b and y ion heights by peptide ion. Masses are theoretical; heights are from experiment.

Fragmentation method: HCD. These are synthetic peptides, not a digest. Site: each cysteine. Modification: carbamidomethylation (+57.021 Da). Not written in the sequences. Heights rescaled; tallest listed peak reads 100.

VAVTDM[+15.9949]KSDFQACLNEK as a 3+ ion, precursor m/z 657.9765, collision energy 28
147.113 4 y1
171.113 57 b2
270.181 12 b3
276.155 1 y2
332.160 2 y5++
367.679 3 y6++
371.229 3 b4
390.198 9 y3
431.708 1 y7++
482.226 1 b9++
486.256 1 b5
503.282 9 y4
505.242 1 y8++
606.272 1 y10++
619.790 2 b11++
655.308 1 b12++
663.313 16 y5
670.319 7 y11++
734.350 36 y6
743.837 22 y12++
801.350 29 y13++
851.874 100 y14++
862.409 11 y7
901.408 71 y15++
936.927 34 y16++
963.445 4 b9
1009.477 7 y8
1110.514 2 b10
1124.504 4 y9
1211.536 12 y10
1339.631 3 y11

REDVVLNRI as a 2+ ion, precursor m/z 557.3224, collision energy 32
132.102 4 y1
286.151 11 b2
288.203 4 y2
300.161 1 b5++
356.703 1 b6++
401.178 100 b3
402.246 7 y3
491.775 63 b8++
500.246 26 b4
515.330 10 y4
599.315 58 b5
614.398 13 y5
712.399 32 b6
713.467 68 y6
826.442 23 b7
828.494 19 y7
957.536 19 y8

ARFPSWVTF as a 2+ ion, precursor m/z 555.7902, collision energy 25
166.086 31 y1
228.146 1 b2
267.134 71 y2
366.202 2 y3
373.193 5 b6++
375.214 2 b3
422.727 10 b7++
473.251 27 b8++
559.299 5 b5
745.378 33 b6
844.446 100 b7
945.494 26 b8

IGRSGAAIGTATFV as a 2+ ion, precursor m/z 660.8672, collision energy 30
118.086 5 y1
171.113 2 b2
265.155 100 y2
307.174 1 b7++
327.214 4 b3
363.716 7 b8++
366.202 14 y3
392.227 9 b9++
414.246 2 b4
437.239 3 y4
442.751 26 b10++
471.267 3 b5
478.270 14 b11++
528.793 31 b12++
538.287 1 y5
542.305 8 b6
575.814 1 y12++
595.309 3 y6
602.328 4 b13++
604.325 1 y13++
613.342 31 b7
708.393 2 y7
726.426 58 b8
779.430 1 y8
783.447 22 b9
884.495 20 b10
955.532 38 b11
1056.580 51 b12
1203.648 4 b13
1207.643 1 y13